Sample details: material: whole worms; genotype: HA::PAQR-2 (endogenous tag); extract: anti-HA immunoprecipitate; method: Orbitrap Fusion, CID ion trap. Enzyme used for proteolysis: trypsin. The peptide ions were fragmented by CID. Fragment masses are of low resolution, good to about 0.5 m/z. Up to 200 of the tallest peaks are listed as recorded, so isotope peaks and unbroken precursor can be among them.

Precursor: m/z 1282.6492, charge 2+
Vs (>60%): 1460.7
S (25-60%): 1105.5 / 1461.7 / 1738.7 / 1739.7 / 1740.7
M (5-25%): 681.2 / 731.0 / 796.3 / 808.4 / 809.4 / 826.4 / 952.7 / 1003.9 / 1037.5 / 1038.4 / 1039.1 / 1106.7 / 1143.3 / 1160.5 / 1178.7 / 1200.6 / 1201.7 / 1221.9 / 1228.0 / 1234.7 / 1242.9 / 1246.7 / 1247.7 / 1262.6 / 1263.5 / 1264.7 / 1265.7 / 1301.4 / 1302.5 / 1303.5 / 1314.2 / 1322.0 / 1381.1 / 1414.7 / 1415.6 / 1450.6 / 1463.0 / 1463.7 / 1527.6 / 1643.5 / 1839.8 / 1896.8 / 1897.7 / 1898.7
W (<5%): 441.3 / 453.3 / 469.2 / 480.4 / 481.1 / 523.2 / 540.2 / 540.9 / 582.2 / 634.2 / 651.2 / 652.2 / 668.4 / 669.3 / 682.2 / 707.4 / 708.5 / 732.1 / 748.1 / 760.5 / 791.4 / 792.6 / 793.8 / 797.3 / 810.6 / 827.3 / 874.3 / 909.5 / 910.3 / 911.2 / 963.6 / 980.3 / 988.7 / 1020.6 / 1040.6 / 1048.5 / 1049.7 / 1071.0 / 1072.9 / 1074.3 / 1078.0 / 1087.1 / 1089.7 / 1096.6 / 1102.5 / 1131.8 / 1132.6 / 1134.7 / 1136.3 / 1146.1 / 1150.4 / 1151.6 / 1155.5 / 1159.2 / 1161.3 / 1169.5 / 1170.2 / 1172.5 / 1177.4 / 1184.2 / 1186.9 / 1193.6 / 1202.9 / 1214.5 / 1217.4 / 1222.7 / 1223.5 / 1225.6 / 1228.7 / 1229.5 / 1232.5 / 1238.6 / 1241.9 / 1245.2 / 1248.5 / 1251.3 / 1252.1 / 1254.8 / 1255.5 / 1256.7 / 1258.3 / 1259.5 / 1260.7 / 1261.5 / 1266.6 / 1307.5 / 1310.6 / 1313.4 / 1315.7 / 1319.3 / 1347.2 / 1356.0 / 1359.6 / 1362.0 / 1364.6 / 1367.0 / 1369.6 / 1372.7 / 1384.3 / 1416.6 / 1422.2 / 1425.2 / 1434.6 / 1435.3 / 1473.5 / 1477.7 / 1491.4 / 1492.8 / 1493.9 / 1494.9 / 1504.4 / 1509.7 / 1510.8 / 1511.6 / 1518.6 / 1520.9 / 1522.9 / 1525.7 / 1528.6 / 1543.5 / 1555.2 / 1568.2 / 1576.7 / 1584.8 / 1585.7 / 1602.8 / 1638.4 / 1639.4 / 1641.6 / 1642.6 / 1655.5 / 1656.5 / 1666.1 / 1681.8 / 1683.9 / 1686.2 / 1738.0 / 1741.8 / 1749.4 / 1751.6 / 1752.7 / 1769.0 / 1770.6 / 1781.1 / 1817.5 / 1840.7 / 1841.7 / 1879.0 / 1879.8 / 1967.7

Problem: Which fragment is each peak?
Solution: a4 = 441.3; b4 = 469.2; y4 = 481.1; b5-NH3 = 523.2; b5 = 540.2; b6 = 668.4; b6+i = 669.3; y6 = 681.2; y6+i = 682.2; b7-H2O = 707.4; y7 = 796.3; y7+i = 797.3; b8-H2O = 808.4; b8-NH3 = 809.4; b8-NH3+i = 810.6; b8 = 826.4; b8+i = 827.3; b11 or y10 = 1037.5; y22(2+) = 1105.5; b12-H2O = 1132.6; y11 = 1200.6; y11+i = 1201.7; b13-NH3 = 1246.7; y12 = 1301.4; y13 = 1414.7; y13+i = 1415.6; y17 = 1738.7; y18 = 1839.8; y18+i = 1840.7; y19-NH3 = 1879.8; y19 = 1896.8; y19+i = 1897.7

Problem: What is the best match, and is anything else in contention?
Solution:
- NLQIAQGTPGGLITYGAIDTVNC(+45.99)AK | 99%

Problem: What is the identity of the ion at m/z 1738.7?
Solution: m/z 1738.7 represents y17, namely the last 17 residues (PGGLITYGAIDTVNCAK), charge 1+.

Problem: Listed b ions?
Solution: b4, b5, b6 and b8.